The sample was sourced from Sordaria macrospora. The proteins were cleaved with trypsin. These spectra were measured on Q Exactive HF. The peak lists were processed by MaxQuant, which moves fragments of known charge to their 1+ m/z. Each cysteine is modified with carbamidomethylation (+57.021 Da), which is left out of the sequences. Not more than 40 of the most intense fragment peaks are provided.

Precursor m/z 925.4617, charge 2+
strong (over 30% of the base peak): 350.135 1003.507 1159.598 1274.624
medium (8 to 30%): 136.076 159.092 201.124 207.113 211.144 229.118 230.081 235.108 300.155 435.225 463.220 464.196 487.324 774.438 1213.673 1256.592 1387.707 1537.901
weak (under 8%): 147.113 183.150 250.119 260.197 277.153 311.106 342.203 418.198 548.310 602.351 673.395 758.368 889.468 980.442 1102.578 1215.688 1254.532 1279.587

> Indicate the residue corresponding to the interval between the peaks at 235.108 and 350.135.
They sit 115.027 apart, and that matches aspartate (D) (residue mass 115.027).

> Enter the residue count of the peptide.
Its length is 17 residues.

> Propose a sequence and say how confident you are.
YADLIDGVNDTADNLLK - 0.99

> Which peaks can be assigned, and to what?
  136.076 Imm-Y
  147.113 y1
  201.124 int DL-CO
  207.113 a2
  229.118 int DL
  235.108 b2
  260.197 y2
  300.155 int ADL
  342.203 int DLI
  350.135 b3
  435.225 a4
  463.220 b4
  487.324 y4
  602.351 y5
  673.395 y6
  774.438 y7
  889.468 y8
  1003.507 y9
  1102.578 y10
  1159.598 y11
  1274.624 y12
  1387.707 y13

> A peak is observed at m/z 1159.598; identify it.
The m/z 1159.598 peak is y11, meaning the last 11 residues (GVNDTADNLLK), charge 1+.

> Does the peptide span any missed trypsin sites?
Count: 0.

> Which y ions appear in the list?
y1, y2, y4, y5, y6, y7, y8, y9, y10, y11, y12 and y13.

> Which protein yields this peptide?
inositol-3-phosphate synthase (SMACR_06543, A0A8S8ZXD5), residues 257 to 273.